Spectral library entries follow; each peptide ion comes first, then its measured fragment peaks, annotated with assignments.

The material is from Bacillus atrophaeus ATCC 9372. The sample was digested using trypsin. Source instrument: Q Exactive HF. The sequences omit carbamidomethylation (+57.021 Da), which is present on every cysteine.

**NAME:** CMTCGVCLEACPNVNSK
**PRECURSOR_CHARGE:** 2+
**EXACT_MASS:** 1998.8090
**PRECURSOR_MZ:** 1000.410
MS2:
658.353:999 (y6)
1291.564:546 (y11)
818.379:410 (y7)
889.412:398 (y8)
1018.454:338 (y9)
393.125:321 (b3)
216.080:319
292.079:246 (b2)
1447.631:239
348.187:212 (y3)
1274.547:172 (y11-NH3)
309.842:166
264.084:159 (a2)
258.936:147
270.661:139
//
Conf.: 99%

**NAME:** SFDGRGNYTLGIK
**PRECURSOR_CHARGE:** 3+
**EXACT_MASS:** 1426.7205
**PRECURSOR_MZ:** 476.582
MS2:
207.112:999 (a2)
597.316:663 (y11^2)
120.081:310 (imm(F))
539.803:224 (y10^2)
147.112:220 (y1)
129.102:191 (y1-H2O)
934.438:191
201.123:165
130.086:136 (y1-NH3)
724.327:130
455.736:120
162.091:103
317.217:102 (y3)
235.107:99 (b2)
1019.524:78
671.355:74 (y12^2 M+1)
670.853:70 (y12^2)
1047.516:70
430.303:61 (y4)
260.196:60 (y2)
635.289:55
413.699:54
524.242:51
588.805:50 (y11-NH3^2)
764.333:48
136.076:47 (imm(Y))
131.118:44
229.117:43
175.119:42
653.282:39
143.118:38
390.698:38
877.407:37
144.081:37
812.382:34
518.278:34
531.345:33 (y5)
447.222:33
391.690:32
597.424:32
470.233:32
819.401:31
446.732:31
433.723:30
452.224:30
626.283:30
849.413:30
562.756:29
467.722:28
433.180:28
618.273:28
469.232:26
468.740:26
720.305:26
598.812:25
865.479:25 (y8)
242.149:23
571.766:23
635.800:22
583.321:22
571.259:22
609.267:21
566.259:21
932.490:21
//
Conf.: 99%

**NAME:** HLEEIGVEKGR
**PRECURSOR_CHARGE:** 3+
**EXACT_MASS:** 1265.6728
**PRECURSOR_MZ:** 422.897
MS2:
129.102:999
645.362:835 (y6)
489.273:822 (y4)
147.112:745
110.072:625 (imm(H))
509.236:560 (b4)
500.247:431
679.339:428 (b6)
373.223:427
119.085:408
372.723:400
345.223:399
360.232:395 (y3)
251.047:373
248.160:365
385.218:337
249.160:330
232.140:296 (y2)
175.119:294 (y1)
388.697:286
644.329:278
102.055:266 (imm(E))
112.088:262 (imm(R-NH3))
369.175:254
199.517:245
177.276:239
104.451:233
93.845:218
162.772:207
//
Conf.: 99%